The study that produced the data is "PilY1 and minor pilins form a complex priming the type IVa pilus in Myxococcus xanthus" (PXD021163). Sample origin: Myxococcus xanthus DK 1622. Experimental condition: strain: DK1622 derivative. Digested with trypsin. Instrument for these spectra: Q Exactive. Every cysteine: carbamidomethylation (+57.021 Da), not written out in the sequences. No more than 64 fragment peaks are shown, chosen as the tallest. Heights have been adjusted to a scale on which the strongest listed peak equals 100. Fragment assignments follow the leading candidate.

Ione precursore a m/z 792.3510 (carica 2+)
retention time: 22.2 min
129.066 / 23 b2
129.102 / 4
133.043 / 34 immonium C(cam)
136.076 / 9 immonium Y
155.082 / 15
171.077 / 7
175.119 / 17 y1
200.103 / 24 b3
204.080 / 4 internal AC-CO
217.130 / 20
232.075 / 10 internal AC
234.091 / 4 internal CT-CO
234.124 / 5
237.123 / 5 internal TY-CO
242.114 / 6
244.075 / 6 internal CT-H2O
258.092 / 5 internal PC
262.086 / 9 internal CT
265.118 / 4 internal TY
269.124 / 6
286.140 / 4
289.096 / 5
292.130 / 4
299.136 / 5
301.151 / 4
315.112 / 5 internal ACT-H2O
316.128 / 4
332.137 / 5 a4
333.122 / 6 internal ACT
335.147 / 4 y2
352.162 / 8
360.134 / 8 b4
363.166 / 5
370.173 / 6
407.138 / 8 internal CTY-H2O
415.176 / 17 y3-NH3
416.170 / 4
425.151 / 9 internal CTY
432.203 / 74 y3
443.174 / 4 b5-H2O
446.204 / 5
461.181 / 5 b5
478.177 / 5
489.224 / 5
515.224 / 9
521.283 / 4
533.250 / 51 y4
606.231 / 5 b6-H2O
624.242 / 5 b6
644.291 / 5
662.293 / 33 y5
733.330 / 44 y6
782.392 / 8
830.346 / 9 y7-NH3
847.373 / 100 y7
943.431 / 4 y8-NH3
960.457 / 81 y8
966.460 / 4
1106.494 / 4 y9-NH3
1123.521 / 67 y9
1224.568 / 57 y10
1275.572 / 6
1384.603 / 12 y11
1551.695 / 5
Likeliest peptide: GAACTYLNAETPCR [near certain, 99%]
Modifications: only the fixed ones | Molecular formula: C64H102N20O23S2 | Monoisotopic mass: 1582.6868 Da | Intensity explained: 82% | Bond coverage: 12 of 13 | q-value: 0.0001 | Protein match: Lipoprotein (MXAN_5297, Q1D1M5) | Location: 220-233 | Residues whose order the peaks leave open: G1-A2